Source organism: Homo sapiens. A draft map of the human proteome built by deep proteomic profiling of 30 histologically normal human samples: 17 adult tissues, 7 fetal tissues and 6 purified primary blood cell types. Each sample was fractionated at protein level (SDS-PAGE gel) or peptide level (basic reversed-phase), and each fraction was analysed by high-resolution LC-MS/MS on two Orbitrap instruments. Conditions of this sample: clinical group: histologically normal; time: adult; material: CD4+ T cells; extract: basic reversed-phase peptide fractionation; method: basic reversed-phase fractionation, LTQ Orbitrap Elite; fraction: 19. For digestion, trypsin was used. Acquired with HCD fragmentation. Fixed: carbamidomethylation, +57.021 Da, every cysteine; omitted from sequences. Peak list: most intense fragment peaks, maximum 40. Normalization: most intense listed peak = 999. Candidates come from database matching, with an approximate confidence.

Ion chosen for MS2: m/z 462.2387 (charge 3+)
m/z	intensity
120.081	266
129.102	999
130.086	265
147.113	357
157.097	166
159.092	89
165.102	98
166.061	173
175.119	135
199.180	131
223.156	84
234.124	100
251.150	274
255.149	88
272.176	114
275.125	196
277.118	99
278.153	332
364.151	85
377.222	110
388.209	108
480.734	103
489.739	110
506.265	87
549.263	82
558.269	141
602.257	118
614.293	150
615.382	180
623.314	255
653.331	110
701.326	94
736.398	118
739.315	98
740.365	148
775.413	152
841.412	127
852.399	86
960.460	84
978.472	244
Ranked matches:
1) (+43.01)-IIHHTSFEVMK, probability 0.99
PTMs: carbamylation on the N-terminus
Chemical formula: C62H97N17O17S
Theoretical neutral mass: 1383.6969 Da
Explained intensity: 68%
Measured neutral mass: 1383.694 Da
Residues whose order the peaks leave open: none
Marked peaks:
m/z 120.08: immonium F
m/z 129.10: a1
m/z 130.09: y1-17
m/z 147.11: y1
m/z 157.10: b1
m/z 223.16: int. IH-28
m/z 251.15: int. IH
m/z 275.13: int. HH
m/z 277.12: int. FE
m/z 278.15: y2
m/z 364.15: int. SFE
m/z 377.22: y3
m/z 388.21: int. IHH
m/z 480.73: y8-18(2+)
m/z 489.74: y8(2+)
m/z 506.27: y4
m/z 549.26: y9-18(2+)
m/z 558.27: y9(2+)
m/z 653.33: y5
m/z 740.37: y6
m/z 841.41: y7
m/z 960.46: y8-18
m/z 978.47: y8